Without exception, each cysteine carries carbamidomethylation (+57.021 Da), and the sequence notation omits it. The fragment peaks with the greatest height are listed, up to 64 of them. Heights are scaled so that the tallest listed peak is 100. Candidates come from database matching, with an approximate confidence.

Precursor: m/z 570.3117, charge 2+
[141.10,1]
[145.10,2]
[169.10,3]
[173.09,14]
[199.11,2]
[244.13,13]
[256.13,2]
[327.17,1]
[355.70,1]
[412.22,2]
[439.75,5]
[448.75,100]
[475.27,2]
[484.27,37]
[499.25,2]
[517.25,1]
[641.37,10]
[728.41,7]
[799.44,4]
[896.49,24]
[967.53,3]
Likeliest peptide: TAAPASPQQIR
Probability correct: 99%
Next best: nothing close
PTMs: none
Calculated mass: 1138.6095 Da
Bond coverage: 5 of 10
Measured neutral mass: 1138.609 Da
Matched peaks: 141.10: AP-CO internal; 145.10: a2; 169.10: AP internal; 173.09: b2; 244.13: b3; 256.13: PAS internal; 327.17: APAS internal; 355.70: y6-H2O^2; 412.22: b5; 439.75: y8-H2O^2; 448.75: y8^2; 475.27: y9-H2O^2; 484.27: y9^2; 499.25: b6; 641.37: y5; 728.41: y6; 799.44: y7; 896.49: y8; 967.53: y9

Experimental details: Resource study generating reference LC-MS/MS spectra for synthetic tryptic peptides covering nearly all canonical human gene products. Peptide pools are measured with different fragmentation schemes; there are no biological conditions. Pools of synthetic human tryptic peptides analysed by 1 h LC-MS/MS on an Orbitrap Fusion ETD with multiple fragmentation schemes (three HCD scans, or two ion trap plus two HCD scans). Sample details: run type: standard. The technique used to fragment the peptides was HCD. No biological sample was used; the peptides were synthesised.